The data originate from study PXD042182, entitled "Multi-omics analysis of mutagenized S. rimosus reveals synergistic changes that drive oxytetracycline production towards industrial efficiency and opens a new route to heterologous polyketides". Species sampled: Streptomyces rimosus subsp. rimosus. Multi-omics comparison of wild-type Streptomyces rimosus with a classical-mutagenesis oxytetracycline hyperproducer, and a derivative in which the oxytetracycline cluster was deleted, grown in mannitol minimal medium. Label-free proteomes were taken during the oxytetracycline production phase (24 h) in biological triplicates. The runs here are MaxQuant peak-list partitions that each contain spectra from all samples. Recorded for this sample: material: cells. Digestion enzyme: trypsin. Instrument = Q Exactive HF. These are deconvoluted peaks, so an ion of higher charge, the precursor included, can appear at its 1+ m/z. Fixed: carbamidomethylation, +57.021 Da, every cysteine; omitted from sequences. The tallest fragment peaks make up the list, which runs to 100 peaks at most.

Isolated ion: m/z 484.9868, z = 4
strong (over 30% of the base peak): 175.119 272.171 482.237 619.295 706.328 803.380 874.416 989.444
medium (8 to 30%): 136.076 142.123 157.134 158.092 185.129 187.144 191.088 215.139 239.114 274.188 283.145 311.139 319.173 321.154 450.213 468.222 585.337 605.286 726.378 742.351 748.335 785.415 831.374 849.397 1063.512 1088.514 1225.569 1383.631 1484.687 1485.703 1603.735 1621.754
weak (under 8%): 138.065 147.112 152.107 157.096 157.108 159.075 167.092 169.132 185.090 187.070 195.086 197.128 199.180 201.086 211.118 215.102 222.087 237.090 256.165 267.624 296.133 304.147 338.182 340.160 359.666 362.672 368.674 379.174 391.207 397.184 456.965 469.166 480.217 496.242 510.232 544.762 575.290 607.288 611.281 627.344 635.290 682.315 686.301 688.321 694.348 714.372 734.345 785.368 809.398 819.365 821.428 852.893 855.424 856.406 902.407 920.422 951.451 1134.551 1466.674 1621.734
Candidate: LTTHTGTHVDAPSHYGSR
Conf.: 0.99
Theoretical neutral mass: 1935.9187 Da
Precursor mass error: -0.3 ppm
Share of listed intensity explained: 59%
Cleavages seen: 14 of 17
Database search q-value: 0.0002
Protein match: Kynurenine formamidase (kynB, A0ABY3YT93)
Protein's organism: Streptomyces rimosus
Measured neutral mass: 1935.918 Da
Stretches of unproven order: L1-T2, G6-T7, G16-S17
Ion assignments:
175.12 → y1
319.17 → y3
482.24 → y4
619.30 → y5
706.33 → y6
803.38 → y7
874.42 → y8
989.44 → y9
1088.51 → y10
544.76 → y10++
1225.57 → y11
1383.63 → y13
1484.69 → y14
1621.75 → y15
215.14 → b2
1063.51 → b10
1134.55 → b11
157.11 → y1-H2O
158.09 → y1-NH3
688.32 → y6-H2O
785.37 → y7-H2O
856.41 → y8-H2O
1466.67 → y14-H2O
1603.74 → y15-H2O
852.89 → y16-H2O++
197.13 → b2-H2O
694.35 → b7-H2O
187.14 → a2
157.10 → internal PS-CO
159.08 → internal TG
185.09 → internal PS
187.07 → internal DA
211.12 → internal TH-CO
215.10 → internal VD
239.11 → internal TH
296.13 → internal HTG
338.18 → internal THV
340.16 → internal TTH
397.18 → internal THTG
136.08 → immonium Y